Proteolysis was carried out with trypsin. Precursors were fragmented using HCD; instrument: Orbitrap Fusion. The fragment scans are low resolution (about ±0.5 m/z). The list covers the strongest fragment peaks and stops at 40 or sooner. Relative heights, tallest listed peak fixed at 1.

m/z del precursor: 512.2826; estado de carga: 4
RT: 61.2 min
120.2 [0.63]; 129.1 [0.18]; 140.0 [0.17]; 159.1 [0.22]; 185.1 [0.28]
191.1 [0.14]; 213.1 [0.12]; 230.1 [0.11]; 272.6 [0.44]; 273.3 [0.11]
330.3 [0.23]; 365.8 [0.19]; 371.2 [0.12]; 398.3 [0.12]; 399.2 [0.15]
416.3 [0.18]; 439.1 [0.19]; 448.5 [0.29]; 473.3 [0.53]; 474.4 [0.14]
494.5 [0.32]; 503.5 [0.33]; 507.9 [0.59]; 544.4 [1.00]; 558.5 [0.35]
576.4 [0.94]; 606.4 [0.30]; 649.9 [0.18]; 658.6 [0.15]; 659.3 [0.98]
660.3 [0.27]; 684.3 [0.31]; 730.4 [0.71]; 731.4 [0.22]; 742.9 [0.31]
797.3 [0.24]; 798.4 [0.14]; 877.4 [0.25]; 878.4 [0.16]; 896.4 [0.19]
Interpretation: QTSVERLVQQFADAGIRK (fairly confident, 90%)
Elemental formula: C88H148N28O28
Precursor error: -0.2 ppm
Explained intensity: 76%
Cleavages seen: 8 of 17
Precursor neutral mass: 2045.101 Da
Interpreted peaks:
120.2 [0.63] <immonium F>; 129.1 [0.18] <y1-18>; 140.0 [0.17] <unassigned>; 159.1 [0.22] <unassigned>; 185.1 [0.28] <unassigned>
191.1 [0.14] <unassigned>; 213.1 [0.12] <b2-17>; 230.1 [0.11] <b2>; 272.6 [0.44] <y5(2+)>; 273.3 [0.11] <unassigned>
330.3 [0.23] <unassigned>; 365.8 [0.19] <y7(2+)>; 371.2 [0.12] <unassigned>; 398.3 [0.12] <unassigned>; 399.2 [0.15] <b4-17 or y3-17>
416.3 [0.18] <y3>; 439.1 [0.19] <unassigned>; 448.5 [0.29] <unassigned>; 473.3 [0.53] <y4>; 474.4 [0.14] <y4 M+1>
494.5 [0.32] <unassigned>; 503.5 [0.33] <y9(2+)>; 507.9 [0.59] <prec-18(4+)>; 544.4 [1.00] <y5>; 558.5 [0.35] <unassigned>
576.4 [0.94] <b10-18(2+)>; 606.4 [0.30] <y16(3+)>; 649.9 [0.18] <b11-18(2+)>; 658.6 [0.15] <unassigned>; 659.3 [0.98] <y6>
660.3 [0.27] <y6 M+1>; 684.3 [0.31] <b6-17>; 730.4 [0.71] <y7>; 731.4 [0.22] <y7 M+1>; 742.9 [0.31] <unassigned>
797.3 [0.24] <b7-17>; 798.4 [0.14] <b7-17 M+1>; 877.4 [0.25] <y8>; 878.4 [0.16] <y8 M+1>; 896.4 [0.19] <b8-17>